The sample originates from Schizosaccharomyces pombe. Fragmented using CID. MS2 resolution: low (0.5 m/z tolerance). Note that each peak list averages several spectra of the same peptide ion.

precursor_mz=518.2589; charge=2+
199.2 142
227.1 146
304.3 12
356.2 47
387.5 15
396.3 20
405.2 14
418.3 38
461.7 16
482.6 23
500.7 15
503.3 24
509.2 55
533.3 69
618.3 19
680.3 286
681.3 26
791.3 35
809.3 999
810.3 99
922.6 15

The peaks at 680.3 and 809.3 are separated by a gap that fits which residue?
The gap amounts to 129.0; the matching residue is glutamate (E) at residue mass 129.0.

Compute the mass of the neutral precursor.
From (m/z − 1.00728) × 2 we get 1034.503 Da.

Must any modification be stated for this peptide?
No modifications to list.

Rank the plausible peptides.
#1 LIEFDNER | high

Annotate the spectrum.
199.2  a2
227.1  b2
356.2  b3
418.3  y3
503.3  b4
509.2  p-18(2+)
533.3  y4
618.3  b5
680.3  y5
681.3  y5 isotope
791.3  y6-18
809.3  y6
810.3  y6 isotope

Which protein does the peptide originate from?
H/ACA ribonucleoprotein complex subunit cbf5 (cbf5, O14007), residues 179 to 186.

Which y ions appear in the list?
y3, y4, y5 and y6.